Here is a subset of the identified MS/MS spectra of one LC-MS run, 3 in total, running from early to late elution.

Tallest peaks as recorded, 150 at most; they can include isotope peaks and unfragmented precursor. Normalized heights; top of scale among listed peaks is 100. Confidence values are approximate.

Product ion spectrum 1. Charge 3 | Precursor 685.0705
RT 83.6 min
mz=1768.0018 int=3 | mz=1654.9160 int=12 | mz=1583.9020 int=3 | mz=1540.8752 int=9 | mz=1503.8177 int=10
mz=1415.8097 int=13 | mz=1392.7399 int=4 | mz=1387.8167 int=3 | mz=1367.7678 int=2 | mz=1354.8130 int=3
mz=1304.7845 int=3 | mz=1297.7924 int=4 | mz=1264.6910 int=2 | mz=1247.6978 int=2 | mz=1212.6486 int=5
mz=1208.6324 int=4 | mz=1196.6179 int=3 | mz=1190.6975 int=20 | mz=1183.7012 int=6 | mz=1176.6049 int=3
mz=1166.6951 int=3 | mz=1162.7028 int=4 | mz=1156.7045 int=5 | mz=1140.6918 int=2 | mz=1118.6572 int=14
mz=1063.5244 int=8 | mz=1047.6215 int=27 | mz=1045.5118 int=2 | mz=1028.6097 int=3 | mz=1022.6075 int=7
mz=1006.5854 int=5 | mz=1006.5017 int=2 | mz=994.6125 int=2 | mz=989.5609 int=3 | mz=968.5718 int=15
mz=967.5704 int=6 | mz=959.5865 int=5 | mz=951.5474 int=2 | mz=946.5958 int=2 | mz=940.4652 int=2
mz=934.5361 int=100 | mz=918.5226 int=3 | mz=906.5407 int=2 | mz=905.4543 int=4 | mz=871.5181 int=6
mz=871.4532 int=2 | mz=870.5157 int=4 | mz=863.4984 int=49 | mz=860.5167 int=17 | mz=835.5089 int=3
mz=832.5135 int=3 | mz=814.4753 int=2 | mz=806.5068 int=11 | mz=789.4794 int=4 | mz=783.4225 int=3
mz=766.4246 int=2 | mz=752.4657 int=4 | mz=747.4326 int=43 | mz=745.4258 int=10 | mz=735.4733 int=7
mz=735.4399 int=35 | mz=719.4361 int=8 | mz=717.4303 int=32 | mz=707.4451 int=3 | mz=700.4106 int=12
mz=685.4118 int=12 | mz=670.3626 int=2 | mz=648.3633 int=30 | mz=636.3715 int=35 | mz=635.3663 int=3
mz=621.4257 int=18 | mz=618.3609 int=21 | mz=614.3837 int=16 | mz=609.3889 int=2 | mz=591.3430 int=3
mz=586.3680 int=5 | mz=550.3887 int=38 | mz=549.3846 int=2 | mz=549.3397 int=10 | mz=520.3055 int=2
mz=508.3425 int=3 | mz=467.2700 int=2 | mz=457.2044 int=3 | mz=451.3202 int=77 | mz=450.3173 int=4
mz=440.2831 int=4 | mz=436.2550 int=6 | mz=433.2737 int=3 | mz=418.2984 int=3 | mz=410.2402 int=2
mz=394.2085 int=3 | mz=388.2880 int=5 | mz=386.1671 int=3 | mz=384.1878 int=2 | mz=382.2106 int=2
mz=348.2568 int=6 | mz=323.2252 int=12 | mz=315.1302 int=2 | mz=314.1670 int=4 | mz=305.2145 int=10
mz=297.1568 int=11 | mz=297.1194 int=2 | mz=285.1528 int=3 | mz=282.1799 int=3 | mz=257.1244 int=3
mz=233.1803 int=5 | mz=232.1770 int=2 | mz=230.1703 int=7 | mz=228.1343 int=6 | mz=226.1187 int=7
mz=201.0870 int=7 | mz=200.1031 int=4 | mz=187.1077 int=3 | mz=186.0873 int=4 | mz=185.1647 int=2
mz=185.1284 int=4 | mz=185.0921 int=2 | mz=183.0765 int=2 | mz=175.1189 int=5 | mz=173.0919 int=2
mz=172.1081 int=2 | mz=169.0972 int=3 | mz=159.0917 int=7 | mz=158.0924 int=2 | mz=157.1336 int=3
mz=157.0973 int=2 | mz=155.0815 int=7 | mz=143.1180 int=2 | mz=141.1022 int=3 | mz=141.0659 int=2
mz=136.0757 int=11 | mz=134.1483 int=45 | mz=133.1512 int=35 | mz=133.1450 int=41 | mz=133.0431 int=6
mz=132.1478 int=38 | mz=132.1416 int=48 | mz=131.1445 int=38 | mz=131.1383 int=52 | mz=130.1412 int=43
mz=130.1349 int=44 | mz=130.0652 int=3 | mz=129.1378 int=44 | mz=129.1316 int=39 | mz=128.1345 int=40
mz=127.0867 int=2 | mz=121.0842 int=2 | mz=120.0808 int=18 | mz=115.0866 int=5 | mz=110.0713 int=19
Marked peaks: reporter ion (128.1345) | reporter ion (129.1316) | reporter ion (129.1378) | reporter ion (130.1349) | reporter ion (130.1412) | reporter ion (131.1383) | reporter ion (131.1445) | reporter ion (132.1416) | reporter ion (132.1478) | reporter ion (133.1450) | reporter ion (133.1512) | reporter ion (134.1483) | int. AL-CO (157.1336) | int. AN-CO (158.0924) | int. SV-H2O (169.0972) | int. QA-CO (172.1081) | int. AE-CO (173.0919) | int. AE-H2O (183.0765) | int. AL (185.1284) | int. AN (186.0873) | int. SV (187.1077) | int. QA (200.1031) | int. AE (201.0870) | int. VQ (228.1343) | int. ANA (257.1244) | int. EAN-H2O (297.1194) | intact tag (305.2145) | int. EAN (315.1302) | int. AEAN (386.1671) | b1 (436.2550) | y1 (451.3202) | b2 (549.3397) | y2 (550.3887) | b3-H2O (618.3609) | y3 (621.4257) | b3 (636.3715) | y11-H2O^2+ (700.4106) | a4 (707.4451) | b4-H2O (717.4303) | b4 (735.4399) | y4 (735.4733) | y5-NH3 (789.4794) | y5 (806.5068) | a5 (835.5089) | b5 (863.4984) | a6 (906.5407) | y6-NH3 (918.5226) | b6 (934.5361) | y7-NH3 (989.5609) | y7 (1006.5854) | b7 (1047.6215) | b8 (1118.6572) | y9 (1190.6975) | b9 (1247.6978) | b12 (1503.8177)
Possible sequences:
  (+304.21)-MLSVQALAEANAVK(+304.21) [0.99]
Chemical formula: C78[13C]14H159N19[15N]4O26S
Error: -0.1 ppm
Bonds covered: 13 of 13
Species: Rattus norvegicus

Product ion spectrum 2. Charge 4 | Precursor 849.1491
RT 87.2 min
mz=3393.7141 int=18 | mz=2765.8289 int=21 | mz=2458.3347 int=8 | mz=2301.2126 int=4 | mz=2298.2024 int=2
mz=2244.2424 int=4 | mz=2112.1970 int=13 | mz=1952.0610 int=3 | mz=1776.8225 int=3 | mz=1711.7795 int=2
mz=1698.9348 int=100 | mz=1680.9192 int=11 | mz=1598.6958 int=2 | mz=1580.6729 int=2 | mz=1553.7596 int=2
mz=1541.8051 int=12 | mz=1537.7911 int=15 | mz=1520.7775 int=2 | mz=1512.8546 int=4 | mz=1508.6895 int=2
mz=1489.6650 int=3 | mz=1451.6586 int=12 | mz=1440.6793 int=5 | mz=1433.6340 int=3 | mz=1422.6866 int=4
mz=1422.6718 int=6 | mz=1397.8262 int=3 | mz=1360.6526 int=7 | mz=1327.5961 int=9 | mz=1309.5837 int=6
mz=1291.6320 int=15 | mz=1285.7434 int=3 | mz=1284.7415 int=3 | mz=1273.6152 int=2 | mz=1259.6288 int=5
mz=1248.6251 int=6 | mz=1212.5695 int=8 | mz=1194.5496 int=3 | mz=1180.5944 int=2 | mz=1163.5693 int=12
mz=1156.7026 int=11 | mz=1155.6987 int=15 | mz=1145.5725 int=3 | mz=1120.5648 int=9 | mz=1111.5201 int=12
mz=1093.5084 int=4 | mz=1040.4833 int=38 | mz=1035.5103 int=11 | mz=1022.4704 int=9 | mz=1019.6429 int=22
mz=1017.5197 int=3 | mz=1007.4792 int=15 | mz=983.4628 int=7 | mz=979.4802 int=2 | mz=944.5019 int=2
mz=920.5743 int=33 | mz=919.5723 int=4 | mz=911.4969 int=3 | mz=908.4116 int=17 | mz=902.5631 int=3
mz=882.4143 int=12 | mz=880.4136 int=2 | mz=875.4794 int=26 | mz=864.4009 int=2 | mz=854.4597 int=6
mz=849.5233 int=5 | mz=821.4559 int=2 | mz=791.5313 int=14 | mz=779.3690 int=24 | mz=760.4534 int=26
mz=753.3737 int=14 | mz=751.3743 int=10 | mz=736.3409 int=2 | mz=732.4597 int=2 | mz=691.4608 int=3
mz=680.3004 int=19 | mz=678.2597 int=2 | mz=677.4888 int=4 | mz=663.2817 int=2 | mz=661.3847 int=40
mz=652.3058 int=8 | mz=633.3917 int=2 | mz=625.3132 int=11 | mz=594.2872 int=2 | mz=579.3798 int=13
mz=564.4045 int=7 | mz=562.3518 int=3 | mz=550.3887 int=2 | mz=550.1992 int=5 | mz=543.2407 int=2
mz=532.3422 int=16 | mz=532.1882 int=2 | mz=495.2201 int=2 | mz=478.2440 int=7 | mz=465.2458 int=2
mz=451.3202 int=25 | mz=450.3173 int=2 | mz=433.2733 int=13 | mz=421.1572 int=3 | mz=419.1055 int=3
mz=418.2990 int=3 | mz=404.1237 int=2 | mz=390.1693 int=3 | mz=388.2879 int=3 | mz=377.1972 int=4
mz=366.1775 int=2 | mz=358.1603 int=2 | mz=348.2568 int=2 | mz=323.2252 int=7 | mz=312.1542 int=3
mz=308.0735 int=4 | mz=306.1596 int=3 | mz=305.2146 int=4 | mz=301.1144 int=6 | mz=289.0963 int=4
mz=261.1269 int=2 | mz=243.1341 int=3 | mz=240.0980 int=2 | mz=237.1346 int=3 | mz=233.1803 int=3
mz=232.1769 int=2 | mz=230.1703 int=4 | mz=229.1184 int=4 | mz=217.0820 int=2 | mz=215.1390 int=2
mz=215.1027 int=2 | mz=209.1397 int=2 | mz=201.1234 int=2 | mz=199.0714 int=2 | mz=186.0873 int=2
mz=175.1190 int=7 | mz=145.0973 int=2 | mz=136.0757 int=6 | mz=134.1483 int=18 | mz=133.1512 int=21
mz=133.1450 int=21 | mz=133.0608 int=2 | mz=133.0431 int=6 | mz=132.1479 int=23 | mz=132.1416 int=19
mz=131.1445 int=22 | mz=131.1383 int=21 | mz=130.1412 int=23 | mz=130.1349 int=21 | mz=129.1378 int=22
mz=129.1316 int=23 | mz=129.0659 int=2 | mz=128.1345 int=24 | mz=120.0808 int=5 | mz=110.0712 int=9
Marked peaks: F immonium (120.0808) | reporter ion (128.1345) | reporter ion (129.1316) | reporter ion (129.1378) | reporter ion (130.1349) | reporter ion (130.1412) | reporter ion (131.1383) | reporter ion (131.1445) | reporter ion (132.1416) | reporter ion (132.1479) | C(cam) immonium (133.0431) | reporter ion (133.1450) | reporter ion (133.1512) | reporter ion (134.1483) | y1 (175.1190) | intact tag (305.2146) | y2 (306.1596) | y3 (377.1972) | int. M(+15.99)LE (390.1693) | int. DC(+57.02)Q (404.1237) | int. C(+57.02)M(+15.99)L (421.1572) | b1 (433.2733) | y4 (478.2440) | b2 (532.3422) | int. C(+57.02)M(+15.99)LE (550.1992) | y5 (625.3132) | a3 (633.3917) | b3 (661.3847) | a4 (732.4597) | y6-NH3 (736.3409) | y6 (753.3737) | b4 (760.4534) | y7-H2O (864.4009) | b5 (875.4794) | y7 (882.4143) | y8 (983.4628) | y9-H2O (1022.4704) | b6 (1035.5103) | y9 (1040.4833) | y10-H2O (1093.5084) | y10 (1111.5201) | b7 (1163.5693) | y11-H2O (1194.5496) | y11 (1212.5695) | b8-H2O (1273.6152) | b8 (1291.6320) | y12-H2O (1309.5837) | y12 (1327.5961) | y13-H2O (1422.6718) | y13 (1440.6793) | b9 (1451.6586) | y14 (1553.7596) | b10-H2O (1580.6729) | b10 (1598.6958) | b11 (1711.7795) | b12-CH4SO (1776.8225)
Possible sequences:
  (+304.21)-QVEVDC(+57.02)QQC(+57.02)M(+15.99)LEILDTAGTEQFTAMR [0.99]
Chemical formula: C134[13C]7H230N36[15N]2O50S4
Error: -0.2 ppm
Bonds covered: 25 of 25
Another precursor seems to contribute: (+304.21)-ISFSDYQNYLVNSC(+57.02)VK(+304.21) (3+), giving y1 (451.3202) | y2 (550.3887) | b5 (854.4597) | y5 (911.4969) | b6 (1017.5197) | b8 (1259.6288) | b9 (1422.6866)

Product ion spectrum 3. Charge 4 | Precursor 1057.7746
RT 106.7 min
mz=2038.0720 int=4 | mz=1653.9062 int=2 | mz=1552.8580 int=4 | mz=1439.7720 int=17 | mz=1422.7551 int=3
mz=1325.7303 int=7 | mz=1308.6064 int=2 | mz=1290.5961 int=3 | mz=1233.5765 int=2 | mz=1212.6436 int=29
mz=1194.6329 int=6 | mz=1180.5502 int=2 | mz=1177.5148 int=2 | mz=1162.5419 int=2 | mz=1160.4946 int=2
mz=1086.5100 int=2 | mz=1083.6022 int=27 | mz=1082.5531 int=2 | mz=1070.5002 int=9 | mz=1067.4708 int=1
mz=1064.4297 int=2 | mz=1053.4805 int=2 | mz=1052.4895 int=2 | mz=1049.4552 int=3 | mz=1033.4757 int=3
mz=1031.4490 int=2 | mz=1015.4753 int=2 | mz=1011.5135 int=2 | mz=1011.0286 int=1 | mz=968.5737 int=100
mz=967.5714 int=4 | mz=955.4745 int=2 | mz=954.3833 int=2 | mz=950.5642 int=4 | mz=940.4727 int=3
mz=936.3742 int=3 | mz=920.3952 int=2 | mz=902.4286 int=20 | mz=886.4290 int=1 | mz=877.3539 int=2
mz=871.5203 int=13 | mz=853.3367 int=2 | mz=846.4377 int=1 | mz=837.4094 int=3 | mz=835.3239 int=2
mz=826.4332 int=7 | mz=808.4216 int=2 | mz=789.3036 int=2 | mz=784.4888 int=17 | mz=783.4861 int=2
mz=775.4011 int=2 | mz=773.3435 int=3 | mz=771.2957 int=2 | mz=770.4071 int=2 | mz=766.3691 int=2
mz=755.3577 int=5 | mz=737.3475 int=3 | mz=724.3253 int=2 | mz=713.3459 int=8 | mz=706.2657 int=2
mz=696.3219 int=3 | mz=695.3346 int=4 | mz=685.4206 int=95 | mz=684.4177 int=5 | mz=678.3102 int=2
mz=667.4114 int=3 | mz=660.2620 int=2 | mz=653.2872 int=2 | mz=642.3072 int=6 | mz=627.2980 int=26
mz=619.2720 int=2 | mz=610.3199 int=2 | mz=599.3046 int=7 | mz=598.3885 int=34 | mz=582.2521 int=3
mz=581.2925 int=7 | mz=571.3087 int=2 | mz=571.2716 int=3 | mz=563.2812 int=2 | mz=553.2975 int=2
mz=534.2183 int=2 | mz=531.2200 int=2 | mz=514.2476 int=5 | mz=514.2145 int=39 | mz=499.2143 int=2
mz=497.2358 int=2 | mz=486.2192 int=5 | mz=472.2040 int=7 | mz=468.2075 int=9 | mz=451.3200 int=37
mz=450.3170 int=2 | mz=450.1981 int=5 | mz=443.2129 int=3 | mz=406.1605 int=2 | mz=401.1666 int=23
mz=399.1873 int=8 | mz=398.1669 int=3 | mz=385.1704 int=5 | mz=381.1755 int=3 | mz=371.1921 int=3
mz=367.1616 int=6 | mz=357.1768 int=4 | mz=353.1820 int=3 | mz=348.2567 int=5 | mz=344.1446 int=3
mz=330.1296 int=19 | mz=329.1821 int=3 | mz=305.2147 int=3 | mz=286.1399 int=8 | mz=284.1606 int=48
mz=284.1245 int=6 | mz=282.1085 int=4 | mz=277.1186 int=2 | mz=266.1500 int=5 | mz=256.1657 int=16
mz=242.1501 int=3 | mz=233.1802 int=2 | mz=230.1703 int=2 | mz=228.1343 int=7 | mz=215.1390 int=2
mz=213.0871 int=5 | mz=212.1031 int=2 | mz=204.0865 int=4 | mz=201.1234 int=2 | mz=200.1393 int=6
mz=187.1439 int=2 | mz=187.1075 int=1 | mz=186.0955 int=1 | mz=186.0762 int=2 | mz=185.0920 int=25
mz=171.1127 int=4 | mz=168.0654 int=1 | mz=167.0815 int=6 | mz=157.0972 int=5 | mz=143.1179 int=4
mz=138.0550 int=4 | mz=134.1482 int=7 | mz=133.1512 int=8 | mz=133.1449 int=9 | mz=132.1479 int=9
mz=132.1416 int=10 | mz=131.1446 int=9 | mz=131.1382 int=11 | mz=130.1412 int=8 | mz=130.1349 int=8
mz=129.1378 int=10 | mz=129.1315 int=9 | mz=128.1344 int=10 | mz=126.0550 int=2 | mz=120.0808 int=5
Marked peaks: F immonium (120.0808) | reporter ion (128.1344) | reporter ion (129.1315) | reporter ion (129.1378) | reporter ion (130.1349) | reporter ion (130.1412) | reporter ion (131.1382) | reporter ion (131.1446) | reporter ion (132.1416) | reporter ion (132.1479) | reporter ion (133.1449) | reporter ion (133.1512) | reporter ion (134.1482) | int. AV-CO (143.1179) | a2 (157.0972) | b2-H2O (167.0815) | int. AV (171.1127) | b2 (185.0920) | b2 M+1 (186.0955) | int. SV (187.1075) | int. TL-CO (187.1439) | int. IN-CO (200.1393) | int. NP (212.1031) | int. PD (213.0871) | int. TL (215.1390) | int. IN (228.1343) | int. LQ (242.1501) | a3 (256.1657) | b3-H2O (266.1500) | int. FE (277.1186) | int. PDA (284.1245) | b3 (284.1606) | int. AVD (286.1399) | intact tag (305.2147) | int. TIN (329.1821) | int. VDD (330.1296) | int. DDL (344.1446) | int. DLQ (357.1768) | a4 (371.1921) | b4-H2O (381.1755) | int. PDAT (385.1704) | int. ANPD (398.1669) | b4 (399.1873) | int. AVDD (401.1666) | int. FEE (406.1605) | int. VDDL (443.2129) | y1 (451.3200) | int. DDLQ (472.2040) | a5 (486.2192) | b5 (514.2145) | int. QFEE (534.2183) | y2 (598.3885) | a6 (599.3046) | b6 (627.2980) | y3-H2O (667.4114) | y3 (685.4206) | b7-H2O (737.3475) | b7 (755.3577) | y4 (784.4888) | y5 (871.5203) | b8 (902.4286) | y6-H2O (950.5642) | y6 (968.5737) | y16-NH3^2+ (1011.0286) | y7 (1083.6022) | y8-H2O (1194.6329) | y8 (1212.6436) | y9 (1325.7303) | y10-NH3 (1422.7551) | y10 (1439.7720) | y11 (1552.8580) | y12 (1653.9062) | y16 (2038.0720)
Possible sequences:
  (+42.01)-AAVDDLQFEEFGDGATLLAANPDATTINIEDPSVSFK(+304.21) [0.99]
Chemical formula: C181[13C]7H288N42[15N]2O66
Error: -0.4 ppm
Bonds covered: 20 of 36
Species: Rattus norvegicus

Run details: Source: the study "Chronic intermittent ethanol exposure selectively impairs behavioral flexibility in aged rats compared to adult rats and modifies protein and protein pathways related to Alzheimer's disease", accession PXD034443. Species: Rattus norvegicus. Sample details: material: hippocampus; time: aged (70 weeks old at start); tmt mix: ethanol gavage and water gavage rats; fraction: 14. Proteins were digested with trypsin. Data were collected on Q Exactive HF.